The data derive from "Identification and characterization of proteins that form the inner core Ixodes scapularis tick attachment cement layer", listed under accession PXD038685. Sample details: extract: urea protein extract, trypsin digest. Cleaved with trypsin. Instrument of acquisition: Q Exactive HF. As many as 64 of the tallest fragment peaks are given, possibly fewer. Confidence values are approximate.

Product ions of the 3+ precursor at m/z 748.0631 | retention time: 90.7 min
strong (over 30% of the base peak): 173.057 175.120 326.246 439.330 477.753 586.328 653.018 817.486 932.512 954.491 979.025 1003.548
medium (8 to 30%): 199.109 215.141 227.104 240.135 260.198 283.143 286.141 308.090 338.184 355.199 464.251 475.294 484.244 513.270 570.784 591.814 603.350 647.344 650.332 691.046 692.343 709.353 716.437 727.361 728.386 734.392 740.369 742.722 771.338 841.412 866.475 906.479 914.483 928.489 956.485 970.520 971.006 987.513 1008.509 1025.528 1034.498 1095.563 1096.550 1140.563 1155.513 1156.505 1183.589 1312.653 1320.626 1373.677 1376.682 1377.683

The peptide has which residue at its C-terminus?
Lysine, i.e. K.

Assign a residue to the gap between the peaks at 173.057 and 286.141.
For a gap of 113.084, the match is leucine or isoleucine (L/I), with residue mass 113.084.

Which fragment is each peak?
mz,ion
173.057,b1
260.198,y2
286.141,b2
355.199,a3
475.294,y4
484.244,PEKE internal
586.328,y5-NH3
603.350,y5
653.018,y17+++
716.437,y6
817.486,y7
932.512,y8
970.520,y17-NH3++
979.025,y17++
1003.548,y9

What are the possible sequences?
[Carbamyl]-ELPEKEKDNLADTIQNTLK
Match confidence: 0.90